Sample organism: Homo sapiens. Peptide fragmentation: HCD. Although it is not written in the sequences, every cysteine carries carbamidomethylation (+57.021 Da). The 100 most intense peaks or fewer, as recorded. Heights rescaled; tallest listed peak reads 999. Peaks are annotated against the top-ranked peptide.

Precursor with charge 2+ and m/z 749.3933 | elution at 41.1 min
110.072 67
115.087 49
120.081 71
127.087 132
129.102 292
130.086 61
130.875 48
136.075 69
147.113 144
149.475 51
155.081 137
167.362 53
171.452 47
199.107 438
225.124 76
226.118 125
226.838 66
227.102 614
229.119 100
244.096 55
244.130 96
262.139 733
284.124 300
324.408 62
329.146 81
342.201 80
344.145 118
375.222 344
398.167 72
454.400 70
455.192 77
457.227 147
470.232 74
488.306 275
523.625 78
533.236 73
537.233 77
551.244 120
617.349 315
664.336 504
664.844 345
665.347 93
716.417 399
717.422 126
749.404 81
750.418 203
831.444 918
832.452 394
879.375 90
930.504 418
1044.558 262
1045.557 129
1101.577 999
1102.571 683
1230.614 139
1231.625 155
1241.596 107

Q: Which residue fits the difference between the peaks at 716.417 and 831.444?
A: The peaks are 115.027 apart, matching aspartate (D) with residue mass 115.027.

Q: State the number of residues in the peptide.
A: Peptide length = 14 residues.

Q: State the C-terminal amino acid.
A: Lysine, symbol K.

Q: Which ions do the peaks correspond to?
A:
127.09,int. GP-CO
129.10,y1-H2O
130.09,y1-NH3
147.11,y1
155.08,int. GP
199.11,int. PE-CO
227.10,int. PE
229.12,int. VE
244.13,y2-H2O
262.14,y2
284.12,int. GPE
329.15,int. NVD
342.20,int. VEL
344.15,int. DVE
375.22,y3
398.17,int. PEGN
457.23,int. DVEL
488.31,y4
551.24,b6-NH3
617.35,y5
664.34,y12²⁺
716.42,y6
717.42,y6 isotope
831.44,y7
832.45,y7 isotope
930.50,y8
1044.56,y9
1045.56,y9 isotope
1101.58,y10
1102.57,y10 isotope
1230.61,y11
1231.63,y11 isotope

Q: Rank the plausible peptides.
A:
  LGPEGNVDVELIDK - confident

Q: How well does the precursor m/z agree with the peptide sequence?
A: The error is -0.1 ppm, given a calculated m/z of 749.3934.